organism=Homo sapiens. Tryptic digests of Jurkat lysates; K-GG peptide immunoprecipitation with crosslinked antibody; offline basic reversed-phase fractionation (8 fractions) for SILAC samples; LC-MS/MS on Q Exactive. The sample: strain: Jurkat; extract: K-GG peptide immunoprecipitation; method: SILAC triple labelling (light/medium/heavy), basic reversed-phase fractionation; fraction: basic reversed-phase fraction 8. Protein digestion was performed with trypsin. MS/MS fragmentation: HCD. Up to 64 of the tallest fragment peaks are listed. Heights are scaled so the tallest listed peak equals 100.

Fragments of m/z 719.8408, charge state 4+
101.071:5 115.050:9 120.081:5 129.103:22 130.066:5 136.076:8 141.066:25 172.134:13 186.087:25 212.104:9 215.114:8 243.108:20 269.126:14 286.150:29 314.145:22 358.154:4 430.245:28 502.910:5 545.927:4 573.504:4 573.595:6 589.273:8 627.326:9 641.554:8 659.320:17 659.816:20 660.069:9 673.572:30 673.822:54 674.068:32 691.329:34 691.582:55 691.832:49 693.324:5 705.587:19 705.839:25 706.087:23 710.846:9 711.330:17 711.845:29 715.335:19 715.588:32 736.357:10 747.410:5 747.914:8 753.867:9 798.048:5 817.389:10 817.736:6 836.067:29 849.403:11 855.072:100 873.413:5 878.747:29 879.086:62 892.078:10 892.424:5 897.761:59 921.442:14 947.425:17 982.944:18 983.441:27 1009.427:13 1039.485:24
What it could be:
#1 GGAGAGGGWKLAEEESC(cam)REDVTRVC(cam)PK (0.90)
Modifications: carbamidomethylation on C17 and carbamidomethylation on C25; Share of listed intensity explained: 77%; Cleavages seen: 13 of 26; Protein: Golgi apparatus protein 1 (GLG1, Q92896); Residues: 102-128; Measured neutral mass: 2875.334 Da; Order taken from the database: W9-K10, S16-D20, V21-K27
Marked peaks: 430.25 [y7^2+], 753.87 [y12^2+], 502.91 [y12^3+], 545.93 [y13^3+], 947.43 [y15^2+], 982.94 [y16^2+], 1039.49 [y17^2+], 693.32 [y17^3+], 798.05 [y19^3+], 836.07 [y21^3+], 855.07 [y22^3+], 878.75 [y23^3+], 897.76 [y24^3+], 673.57 [y24^4+], 921.44 [y25^3+], 691.33 [y25^4+], 705.59 [y26^4+], 115.05 [b2], 186.09 [b3], 243.11 [b4], 314.15 [b5], 1009.43 [b20^2+], 129.10 [y1-H2O], 215.11 [a4], 286.15 [a5], 715.34 [p-H2O^4+], 715.59 [p-NH3^4+], 358.15 [internal-GGGW], 673.82 [y24^4+ isotope], 674.07 [y24^4+ 2nd isotope], 691.58 [y25^4+ isotope], 691.83 [y25^4+ 2nd isotope], 705.84 [y26^4+ isotope], 706.09 [y26^4+ 2nd isotope], 879.09 [y23^3+ isotope], 983.44 [y16^2+ isotope]